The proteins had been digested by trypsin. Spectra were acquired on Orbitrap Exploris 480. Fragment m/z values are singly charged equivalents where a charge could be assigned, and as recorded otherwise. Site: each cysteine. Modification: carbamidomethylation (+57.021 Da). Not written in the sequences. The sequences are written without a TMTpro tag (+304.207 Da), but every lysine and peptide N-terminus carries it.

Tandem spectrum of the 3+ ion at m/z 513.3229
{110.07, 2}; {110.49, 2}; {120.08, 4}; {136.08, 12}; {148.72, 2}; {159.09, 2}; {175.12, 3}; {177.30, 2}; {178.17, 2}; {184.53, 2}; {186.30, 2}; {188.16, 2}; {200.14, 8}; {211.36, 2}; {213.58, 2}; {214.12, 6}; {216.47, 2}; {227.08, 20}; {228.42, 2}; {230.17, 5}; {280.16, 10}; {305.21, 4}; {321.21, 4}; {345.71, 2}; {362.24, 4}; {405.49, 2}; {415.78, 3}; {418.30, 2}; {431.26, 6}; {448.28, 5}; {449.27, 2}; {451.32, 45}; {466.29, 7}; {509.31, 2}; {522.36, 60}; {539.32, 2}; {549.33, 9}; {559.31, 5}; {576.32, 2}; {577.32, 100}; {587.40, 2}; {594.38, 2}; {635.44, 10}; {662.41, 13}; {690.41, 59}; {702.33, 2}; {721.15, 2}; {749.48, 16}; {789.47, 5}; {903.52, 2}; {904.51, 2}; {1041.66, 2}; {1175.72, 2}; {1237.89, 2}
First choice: GSQIVNLAK
How sure: almost certain, 99%
Modifications: only the fixed ones | Formula: C56[13C]14H122N14[15N]4O19 | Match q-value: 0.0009 | Neutral mass: 1536.947 Da | Stretches of unproven order: none
Explained peaks:
y1	451.32
y2	522.36
y3	635.44
y4	749.48
b1	362.24
b2	449.27
b3	577.32
b4	690.41
b5	789.47
b6	903.52
b2-H2O	431.26
b3-H2O	559.31
a3	549.33
a4	662.41
internal VN	214.12
whole tag	305.21